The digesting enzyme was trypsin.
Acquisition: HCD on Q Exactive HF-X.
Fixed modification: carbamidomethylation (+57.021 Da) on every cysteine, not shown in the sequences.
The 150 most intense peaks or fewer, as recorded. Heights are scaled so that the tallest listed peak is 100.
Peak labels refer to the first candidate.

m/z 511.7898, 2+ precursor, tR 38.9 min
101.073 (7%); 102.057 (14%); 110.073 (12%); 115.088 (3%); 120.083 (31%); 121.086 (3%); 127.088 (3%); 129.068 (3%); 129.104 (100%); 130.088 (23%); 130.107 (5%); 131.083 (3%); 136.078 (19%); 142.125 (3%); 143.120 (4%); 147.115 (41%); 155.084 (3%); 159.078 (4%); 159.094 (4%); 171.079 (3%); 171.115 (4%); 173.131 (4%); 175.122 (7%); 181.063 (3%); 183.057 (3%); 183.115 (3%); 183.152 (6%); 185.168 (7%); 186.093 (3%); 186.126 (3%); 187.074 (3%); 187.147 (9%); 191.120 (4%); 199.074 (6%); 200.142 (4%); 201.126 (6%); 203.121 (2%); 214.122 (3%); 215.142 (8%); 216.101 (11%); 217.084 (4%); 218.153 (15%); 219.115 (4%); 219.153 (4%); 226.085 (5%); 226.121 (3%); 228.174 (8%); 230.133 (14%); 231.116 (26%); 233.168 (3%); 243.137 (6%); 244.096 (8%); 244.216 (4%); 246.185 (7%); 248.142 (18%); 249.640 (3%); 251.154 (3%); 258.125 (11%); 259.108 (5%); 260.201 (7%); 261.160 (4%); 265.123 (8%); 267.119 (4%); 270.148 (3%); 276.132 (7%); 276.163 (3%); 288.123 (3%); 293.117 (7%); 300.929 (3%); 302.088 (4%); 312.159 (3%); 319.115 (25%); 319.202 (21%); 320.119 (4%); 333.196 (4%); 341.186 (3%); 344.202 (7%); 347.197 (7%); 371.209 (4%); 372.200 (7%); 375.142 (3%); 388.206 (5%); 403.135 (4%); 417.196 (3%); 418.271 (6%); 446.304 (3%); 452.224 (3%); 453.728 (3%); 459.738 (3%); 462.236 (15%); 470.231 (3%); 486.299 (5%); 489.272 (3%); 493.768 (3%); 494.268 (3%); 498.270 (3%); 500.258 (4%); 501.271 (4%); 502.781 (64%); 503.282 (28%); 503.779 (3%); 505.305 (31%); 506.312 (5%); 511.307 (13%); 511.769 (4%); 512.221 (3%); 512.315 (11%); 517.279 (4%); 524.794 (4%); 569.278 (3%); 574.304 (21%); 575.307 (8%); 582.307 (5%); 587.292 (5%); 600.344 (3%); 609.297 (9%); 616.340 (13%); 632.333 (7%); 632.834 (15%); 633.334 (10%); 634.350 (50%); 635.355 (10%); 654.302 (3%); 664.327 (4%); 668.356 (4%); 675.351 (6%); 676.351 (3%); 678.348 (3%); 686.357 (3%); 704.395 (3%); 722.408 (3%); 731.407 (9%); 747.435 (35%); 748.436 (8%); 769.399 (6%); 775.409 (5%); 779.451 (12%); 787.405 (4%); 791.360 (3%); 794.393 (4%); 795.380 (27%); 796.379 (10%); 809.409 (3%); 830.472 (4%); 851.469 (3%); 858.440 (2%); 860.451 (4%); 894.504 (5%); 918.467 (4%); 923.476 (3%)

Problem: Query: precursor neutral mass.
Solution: Computed: 1021.565 Da. Method: (m/z − 1.00728) × 2.

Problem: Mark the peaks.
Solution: 101.073: a1; 102.057: immonium E; 120.083: immonium F; 121.086: immonium F isotope; 129.104: y1-18; 130.088: y1-17; 130.107: y1-18 isotope; 147.115: y1; 200.142: y2-18; 201.126: y2-17; 218.153: y2; 248.142: a2; 258.125: b2-18; 259.108: b2-17; 319.202: y3; 371.209: b3-18; 372.200: b3-17; 418.271: y4; 500.258: b4-18; 502.781: precursor-18^2+; 503.282: precursor-18^2+ isotope; 505.305: y5; 506.312: y5 isotope; 587.292: b5-18; 616.340: y6-18; 634.350: y6; 635.355: y6 isotope; 686.357: b6-18; 747.435: y7; 748.436: y7 isotope; 787.405: b7-18; 858.440: b8-18; 894.504: y8

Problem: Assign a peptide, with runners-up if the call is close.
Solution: QFIESVTAK - 99%

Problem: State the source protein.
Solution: MarR family transcriptional regulator (BTBSAS_10039, A0A1D2JW39, Brochothrix thermosphacta), residues 128 to 136.

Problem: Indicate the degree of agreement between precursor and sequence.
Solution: The expected m/z is 511.7795, making the error +20.2 ppm.

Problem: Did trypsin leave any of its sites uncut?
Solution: Zero missed sites.

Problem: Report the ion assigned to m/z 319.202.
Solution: The peak at m/z 319.202 is the ion y3, which here means the last 3 residues (TAK), charge 1+.